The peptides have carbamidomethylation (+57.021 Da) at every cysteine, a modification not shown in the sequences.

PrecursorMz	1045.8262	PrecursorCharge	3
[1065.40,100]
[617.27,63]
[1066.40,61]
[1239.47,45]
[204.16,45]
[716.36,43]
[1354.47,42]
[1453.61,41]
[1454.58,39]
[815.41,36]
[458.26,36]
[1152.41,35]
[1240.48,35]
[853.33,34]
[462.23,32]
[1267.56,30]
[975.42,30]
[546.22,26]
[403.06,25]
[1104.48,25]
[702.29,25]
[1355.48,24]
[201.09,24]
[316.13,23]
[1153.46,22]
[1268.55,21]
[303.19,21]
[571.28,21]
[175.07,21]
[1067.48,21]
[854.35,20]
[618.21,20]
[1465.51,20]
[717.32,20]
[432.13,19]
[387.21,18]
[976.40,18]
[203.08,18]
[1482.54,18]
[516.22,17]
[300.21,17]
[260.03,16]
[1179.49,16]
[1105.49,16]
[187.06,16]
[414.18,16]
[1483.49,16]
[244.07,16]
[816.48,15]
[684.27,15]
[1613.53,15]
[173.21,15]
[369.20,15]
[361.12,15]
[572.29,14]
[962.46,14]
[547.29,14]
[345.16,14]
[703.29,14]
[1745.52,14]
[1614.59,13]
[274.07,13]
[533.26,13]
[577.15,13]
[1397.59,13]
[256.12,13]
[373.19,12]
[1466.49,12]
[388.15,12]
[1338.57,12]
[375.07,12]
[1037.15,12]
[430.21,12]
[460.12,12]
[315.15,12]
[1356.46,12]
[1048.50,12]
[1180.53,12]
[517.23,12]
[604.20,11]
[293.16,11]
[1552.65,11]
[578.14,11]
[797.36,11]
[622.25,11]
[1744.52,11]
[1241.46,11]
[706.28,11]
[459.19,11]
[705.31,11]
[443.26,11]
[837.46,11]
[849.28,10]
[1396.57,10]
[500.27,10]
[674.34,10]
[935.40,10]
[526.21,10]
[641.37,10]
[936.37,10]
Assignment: SLVCLEIFSFNSADVGEYECVVANEVGK (near certain, 99%)
Modifications: only the fixed ones
Monoisotopic mass: 3134.4577 Da
Mass error: -0.3 ppm
Intensity explained: 37%
Bond coverage: 17 of 27
Taxon: Homo sapiens
Order not shown by the fragments: S1-L2, L5-E6, I7-F8, S9-S12, A13-D14, C20-V21, N24-E25, G27-K28
Labelled peaks:
y6 617.27
y2 204.16
y7 716.36
y13 1453.61
y13 isotope 1454.58
y8 or b7 815.41
y11 1267.56
y9 975.42
y5 546.22
y10 1104.48
b6 702.29
b2 201.09
y11 isotope 1268.55
y3 303.19
y6 isotope 618.21
y7 isotope 717.32
y4 or a4 432.13
y9 isotope 976.40
b3 300.21
y10 isotope 1105.49
y2-NH3 187.06
y4-H2O 414.18
b6-H2O 684.27
b8 962.46
b6 isotope 703.29
b12 1397.59
y24++ 1338.57
b4 460.12
y14 1552.65
b7-H2O or y8-H2O 797.36
y12 1396.57
a6 674.34
b17++ 935.40

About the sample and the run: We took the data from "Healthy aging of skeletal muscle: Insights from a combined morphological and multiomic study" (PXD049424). Sample origin: Homo sapiens. Experimental condition: material: skeletal muscle biopsy; clinical group: healthy (no neuromuscular disorder); extract: whole tissue protein lysate, tryptic digest. Digested with trypsin. How were the spectra acquired? On Orbitrap Fusion Lumos, using HCD. Fragments were measured at unit resolution, so match them within 0.5 m/z.